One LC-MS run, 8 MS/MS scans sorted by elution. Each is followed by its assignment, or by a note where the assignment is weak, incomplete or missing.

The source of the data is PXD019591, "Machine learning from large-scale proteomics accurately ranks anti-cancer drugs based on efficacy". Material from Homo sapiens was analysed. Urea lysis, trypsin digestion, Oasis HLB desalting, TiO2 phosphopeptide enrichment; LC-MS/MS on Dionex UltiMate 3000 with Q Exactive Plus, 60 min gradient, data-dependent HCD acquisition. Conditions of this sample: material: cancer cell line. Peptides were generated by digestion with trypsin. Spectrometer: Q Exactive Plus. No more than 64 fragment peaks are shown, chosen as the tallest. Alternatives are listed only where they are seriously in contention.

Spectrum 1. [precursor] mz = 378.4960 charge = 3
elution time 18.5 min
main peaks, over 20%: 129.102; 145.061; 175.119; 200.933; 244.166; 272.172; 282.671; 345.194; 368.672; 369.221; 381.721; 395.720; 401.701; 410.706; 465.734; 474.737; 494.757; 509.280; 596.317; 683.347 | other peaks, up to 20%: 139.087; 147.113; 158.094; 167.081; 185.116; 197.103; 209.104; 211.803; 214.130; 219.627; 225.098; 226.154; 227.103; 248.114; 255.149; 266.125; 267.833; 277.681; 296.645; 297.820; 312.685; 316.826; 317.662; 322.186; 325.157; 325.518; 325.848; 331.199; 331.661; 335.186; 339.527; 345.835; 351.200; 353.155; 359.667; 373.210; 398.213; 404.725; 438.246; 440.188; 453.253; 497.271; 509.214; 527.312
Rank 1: SGAHSSAS(ph)PPR (confidence 0.98)
Molecular formula: C42H69N16O19P
Annotated peaks:
m/z 145.061: b2
m/z 158.094: y1-NH3
m/z 175.119: y1
m/z 185.116: y3++
m/z 219.627: y4-H3PO4++
m/z 266.125: int. GAH
m/z 272.172: y2
m/z 345.835: prec-H3PO4+++
m/z 353.155: b4
m/z 369.221: y3
m/z 410.706: y8-H3PO4++
m/z 438.246: y4-H3PO4
m/z 440.188: b5
m/z 474.737: y10-H3PO4++
m/z 509.214: b6-H2O
m/z 509.280: y5-H3PO4
m/z 596.317: y6-H3PO4
m/z 683.347: y7-H3PO4

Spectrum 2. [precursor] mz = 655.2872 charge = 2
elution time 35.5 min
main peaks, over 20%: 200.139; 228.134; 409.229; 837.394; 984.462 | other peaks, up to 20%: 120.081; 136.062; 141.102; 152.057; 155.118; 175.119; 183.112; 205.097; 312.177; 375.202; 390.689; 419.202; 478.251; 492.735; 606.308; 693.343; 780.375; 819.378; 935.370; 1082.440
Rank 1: NIFGSSQS(ph)PHR (confidence 0.98)
Molecular formula: C52H81N18O20P
Annotated peaks:
m/z 120.081: imm(F)
m/z 175.119: y1
m/z 200.139: a2
m/z 205.097: int. FG
m/z 228.134: b2
m/z 312.177: y2
m/z 375.202: b3
m/z 390.689: y7-H3PO4++
m/z 409.229: y3
m/z 419.202: y8-H3PO4++
m/z 478.251: y4-H3PO4
m/z 492.735: y9-H3PO4++
m/z 693.343: y6-H3PO4
m/z 780.375: y7-H3PO4
m/z 837.394: y8-H3PO4
m/z 935.370: y8
m/z 984.462: y9-H3PO4
m/z 1082.440: y9

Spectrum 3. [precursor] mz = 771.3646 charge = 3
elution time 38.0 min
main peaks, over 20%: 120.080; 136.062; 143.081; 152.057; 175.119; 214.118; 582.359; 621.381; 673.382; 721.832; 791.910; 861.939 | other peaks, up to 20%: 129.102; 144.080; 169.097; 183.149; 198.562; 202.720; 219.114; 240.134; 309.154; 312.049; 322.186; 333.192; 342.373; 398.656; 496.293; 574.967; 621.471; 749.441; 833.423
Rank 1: AAAFMGT(ph)PQNQTHQQPHVLR (confidence 0.90)
Molecular formula: C96H151N32O31PS
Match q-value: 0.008
Annotated peaks:
m/z 120.080: imm(F)
m/z 143.081: b2
m/z 175.119: y1
m/z 214.118: b3
m/z 219.114: int. AF
m/z 621.381: y5
m/z 749.441: y6
m/z 791.910: y13++
m/z 833.423: y14-H3PO4++
m/z 861.939: y15-H3PO4++

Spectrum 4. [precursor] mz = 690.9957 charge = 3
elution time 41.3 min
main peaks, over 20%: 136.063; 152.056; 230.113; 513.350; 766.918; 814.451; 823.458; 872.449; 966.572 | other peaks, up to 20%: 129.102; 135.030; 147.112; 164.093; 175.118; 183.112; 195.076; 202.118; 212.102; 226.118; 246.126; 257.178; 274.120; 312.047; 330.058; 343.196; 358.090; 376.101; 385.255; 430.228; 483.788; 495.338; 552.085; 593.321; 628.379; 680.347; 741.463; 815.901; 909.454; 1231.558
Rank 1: TQLSQGRS(ph)S(ph)PQLDPLRK (confidence 0.70) or TQLS(ph)QGRSS(ph)PQLDPLRK (confidence 0.25) or TQLS(ph)QGRS(ph)SPQLDPLRK (confidence 0.05)
Annotated peaks (top candidate):
m/z 129.102: y1-H2O
m/z 147.112: y1
m/z 202.118: a2
m/z 212.102: b2-H2O
m/z 230.113: b2
m/z 257.178: y4++
m/z 343.196: b3
m/z 430.228: b4
m/z 483.788: y8++
m/z 495.338: y4-H2O
m/z 513.350: y4
m/z 628.379: y5
m/z 741.463: y6
m/z 815.901: y14-H3PO4++
m/z 872.449: y15-H3PO4++
m/z 966.572: y8

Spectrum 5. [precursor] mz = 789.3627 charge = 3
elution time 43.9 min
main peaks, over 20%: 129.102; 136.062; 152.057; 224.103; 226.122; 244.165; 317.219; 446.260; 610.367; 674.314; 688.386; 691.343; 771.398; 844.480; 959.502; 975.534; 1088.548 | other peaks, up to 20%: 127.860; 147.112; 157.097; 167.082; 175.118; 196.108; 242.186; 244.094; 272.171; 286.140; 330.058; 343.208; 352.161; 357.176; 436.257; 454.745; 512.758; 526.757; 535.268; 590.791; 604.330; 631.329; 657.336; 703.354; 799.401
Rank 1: IKNENTEGS(ph)PQEDGVELEGLK (confidence 0.90) or IKNENT(ph)EGSPQEDGVELEGLK (confidence 0.10)
Molecular formula: C95H157N26O42P
Annotated peaks (top candidate):
m/z 129.102: y1-H2O
m/z 147.112: y1
m/z 242.186: b2
m/z 286.140: int. GVE
m/z 317.219: y3
m/z 446.260: y4
m/z 526.757: b10-H3PO4++
m/z 590.791: b11-H3PO4++
m/z 657.336: y12++
m/z 688.386: y6
m/z 844.480: y8
m/z 959.502: y9
m/z 1088.548: y10

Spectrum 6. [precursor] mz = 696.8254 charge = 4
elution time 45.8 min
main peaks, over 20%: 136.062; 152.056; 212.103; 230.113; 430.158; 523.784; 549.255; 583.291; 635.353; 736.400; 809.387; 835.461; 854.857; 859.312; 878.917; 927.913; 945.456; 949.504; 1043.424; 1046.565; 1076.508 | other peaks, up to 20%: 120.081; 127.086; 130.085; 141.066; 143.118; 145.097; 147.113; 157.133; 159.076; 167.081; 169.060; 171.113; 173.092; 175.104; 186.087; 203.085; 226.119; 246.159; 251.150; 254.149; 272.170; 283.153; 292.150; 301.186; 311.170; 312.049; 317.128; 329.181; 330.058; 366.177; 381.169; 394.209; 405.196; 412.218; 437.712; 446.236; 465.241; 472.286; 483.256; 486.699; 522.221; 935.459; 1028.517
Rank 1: ASAVTAMGQLSSQGLHAPTS(ph)PEHAEAR (confidence 0.60) or ASAVTAMGQLSSQGLHAPT(ph)SPEHAEAR (confidence 0.20) or ASAVTAMGQLSS(ph)QGLHAPTSPEHAEAR (confidence 0.05)
Annotated peaks (top candidate):
m/z 141.066: b2-H2O
m/z 159.076: b2
m/z 212.103: b3-H2O
m/z 230.113: b3
m/z 246.159: y2
m/z 292.150: y5++
m/z 301.186: a4
m/z 311.170: b4-H2O
m/z 317.128: int. MGQ
m/z 329.181: b4
m/z 405.196: y7++
m/z 412.218: b5-H2O
m/z 446.236: y4
m/z 483.256: b6-H2O
m/z 583.291: y5
m/z 809.387: y7
m/z 878.917: y17-H3PO4++
m/z 927.913: y17++
m/z 935.459: y18-H3PO4++
m/z 1076.508: y10-H3PO4

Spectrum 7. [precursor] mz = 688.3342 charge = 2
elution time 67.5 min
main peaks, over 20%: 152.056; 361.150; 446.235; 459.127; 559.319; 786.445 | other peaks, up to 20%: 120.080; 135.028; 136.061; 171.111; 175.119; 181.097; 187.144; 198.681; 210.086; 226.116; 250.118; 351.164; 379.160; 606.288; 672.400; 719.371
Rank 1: (pyro)-QS(ph)PTLNLLPSSR (confidence 0.90) or (pyro)-QSPT(ph)LNLLPSSR (confidence 0.10)
Molecular formula: C56H95N16O22P
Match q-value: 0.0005
Annotated peaks (top candidate):
m/z 175.119: y1
m/z 379.160: b4-H3PO4
m/z 446.235: y4
m/z 459.127: b4-H2O
m/z 559.319: y5
m/z 606.288: b6-H3PO4
m/z 672.400: y6
m/z 719.371: b7-H3PO4
m/z 786.445: y7

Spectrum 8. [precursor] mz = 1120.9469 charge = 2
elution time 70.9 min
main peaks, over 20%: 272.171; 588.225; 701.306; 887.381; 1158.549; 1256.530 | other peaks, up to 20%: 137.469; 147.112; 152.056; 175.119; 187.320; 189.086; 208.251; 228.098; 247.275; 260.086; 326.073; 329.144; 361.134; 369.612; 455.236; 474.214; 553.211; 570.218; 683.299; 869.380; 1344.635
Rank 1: S(ph)SATSGDIWPGLSAYDNS(ph)PR (confidence 0.45) or SS(ph)ATSGDIWPGLSAYDNS(ph)PR (confidence 0.35)
Annotated peaks (top candidate):
m/z 175.119: y1
m/z 189.086: int. TS
m/z 228.098: b3-H3PO4
m/z 260.086: int. SGD
m/z 272.171: y2
m/z 326.073: b3
m/z 329.144: b4-H3PO4
m/z 361.134: int. TSGD
m/z 455.236: y4-H3PO4
m/z 553.211: y4
m/z 588.225: b7-H3PO4
m/z 701.306: b8-H3PO4
m/z 887.381: b9-H3PO4
m/z 1158.549: y11-H3PO4
m/z 1256.530: y11
m/z 1344.635: y12-H3PO4